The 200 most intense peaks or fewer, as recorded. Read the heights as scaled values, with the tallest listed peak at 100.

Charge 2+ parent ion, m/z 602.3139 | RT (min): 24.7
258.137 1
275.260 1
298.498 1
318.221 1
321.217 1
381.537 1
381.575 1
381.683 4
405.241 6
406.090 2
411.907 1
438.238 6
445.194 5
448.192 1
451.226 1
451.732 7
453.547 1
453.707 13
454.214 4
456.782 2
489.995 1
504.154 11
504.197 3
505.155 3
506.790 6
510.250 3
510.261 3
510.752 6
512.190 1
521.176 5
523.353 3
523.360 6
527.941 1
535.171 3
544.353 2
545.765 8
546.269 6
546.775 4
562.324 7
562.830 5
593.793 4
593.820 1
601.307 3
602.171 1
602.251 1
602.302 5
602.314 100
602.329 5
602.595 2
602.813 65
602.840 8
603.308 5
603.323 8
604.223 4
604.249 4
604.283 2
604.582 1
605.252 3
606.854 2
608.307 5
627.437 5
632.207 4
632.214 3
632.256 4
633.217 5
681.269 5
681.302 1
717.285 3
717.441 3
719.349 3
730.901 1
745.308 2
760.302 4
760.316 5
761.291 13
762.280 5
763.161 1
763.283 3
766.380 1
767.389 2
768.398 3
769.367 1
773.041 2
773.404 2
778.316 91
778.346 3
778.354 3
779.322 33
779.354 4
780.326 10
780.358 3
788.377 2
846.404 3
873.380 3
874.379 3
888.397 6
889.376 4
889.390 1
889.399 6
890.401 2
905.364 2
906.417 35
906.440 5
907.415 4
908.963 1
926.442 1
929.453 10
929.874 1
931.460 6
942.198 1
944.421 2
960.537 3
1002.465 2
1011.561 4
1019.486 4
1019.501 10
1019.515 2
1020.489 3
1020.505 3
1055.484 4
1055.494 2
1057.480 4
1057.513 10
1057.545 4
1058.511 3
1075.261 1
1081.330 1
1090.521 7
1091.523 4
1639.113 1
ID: LAIKPY(ph)YQK (0.80); alternatively LAIKPYY(ph)QK (0.15)
Protein match: Splicing factor, arginine/serine-rich 19 (SCAF1, Q9H7N4)
Residues: 1223-1231
Organism: Homo sapiens
Peak labels (first sequence): 438.238 y3 +YQK | 681.269 y4 +Y(ph) | 778.316 y5 +P | 906.417 y6 +K | 453.707 y6²⁺ | 1019.501 y7 +I | 510.250 y7²⁺ | 1090.521 y8 +A | 545.765 y8²⁺ | 523.360 b5 | 766.380 b6 +Y(ph) | 929.453 b7 +Y | 1057.513 b8 +Q | 761.291 y5-NH3 | 889.376 y6-NH3 | 445.194 y6-NH3²⁺ | 1002.465 y7-NH3 | 593.793 p-NH3²⁺ | 602.314 p²⁺ | 504.154 PY(ph)Y internal | 632.214 PY(ph)YQ internal | 505.155 PY(ph)Y internal isotope | 546.269 y8²⁺ isotope | 546.775 y8²⁺ 2nd isotope | 602.813 p²⁺ isotope | 779.322 y5 isotope | 780.326 y5 2nd isotope | 907.415 y6 isotope | 1020.505 y7 isotope | 1058.511 b8 isotope | 1091.523 y8 isotope

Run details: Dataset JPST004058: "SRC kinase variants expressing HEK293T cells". The origin of the sample is Homo sapiens. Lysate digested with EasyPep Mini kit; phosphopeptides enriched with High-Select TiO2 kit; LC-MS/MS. The enzyme used for digestion was trypsin.